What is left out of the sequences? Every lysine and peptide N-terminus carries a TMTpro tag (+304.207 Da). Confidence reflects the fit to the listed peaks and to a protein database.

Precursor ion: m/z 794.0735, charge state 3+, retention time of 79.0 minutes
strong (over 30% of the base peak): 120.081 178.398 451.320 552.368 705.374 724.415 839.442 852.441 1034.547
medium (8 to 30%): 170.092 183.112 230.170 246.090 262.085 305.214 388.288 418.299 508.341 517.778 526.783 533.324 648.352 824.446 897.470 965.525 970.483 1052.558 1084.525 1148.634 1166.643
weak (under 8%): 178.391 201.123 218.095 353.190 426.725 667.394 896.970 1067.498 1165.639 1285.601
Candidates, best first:
1. IDDGFLSLMNMDGDTK [very high]
PTMs: only the fixed ones
Formula: C90[13C]14H168N20[15N]4O34S2
Backbone bonds with an ion: 15 of 15
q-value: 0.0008
Source protein: Eukaryotic translation initiation factor 5A-1 (HYP2, P23301)
Position in protein: 95-110
Residues whose order the peaks leave open: none
Peak identities: [(120.081, "F immonium"), (183.112, "internal-LS-H2O"), (201.123, "internal-LS"), (218.095, "internal-MN-CO"), (246.090, "internal-MN"), (305.214, "intact tag"), (418.299, "b1+"), (451.320, "y1+"), (533.324, "b2+"), (552.368, "y2+"), (648.352, "b3+"), (667.394, "y3+"), (705.374, "b4+"), (724.415, "y4+"), (824.446, "a5+"), (839.442, "y5+"), (852.441, "b5+"), (965.525, "b6+"), (970.483, "y6+"), (1034.547, "b7-H2O+"), (1052.558, "b7+"), (1067.498, "y7-NH3+"), (1084.525, "y7+"), (1165.639, "b8+")]

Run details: Taxon: Saccharomyces cerevisiae. Cells harvested by centrifugation, rinsed with 20% TCA, digested, TMT-labelled and multiplexed; proteome and phosphopeptide-enriched fractions analysed on Orbitrap Fusion Lumos and Orbitrap Eclipse. Sample conditions: strain: W303; material: cells; genotype: wild type; medium: YEPD (yeast extract, peptone, glucose); method: TMT isobaric labelling. Proteins were digested with trypsin. Fragmentation: HCD.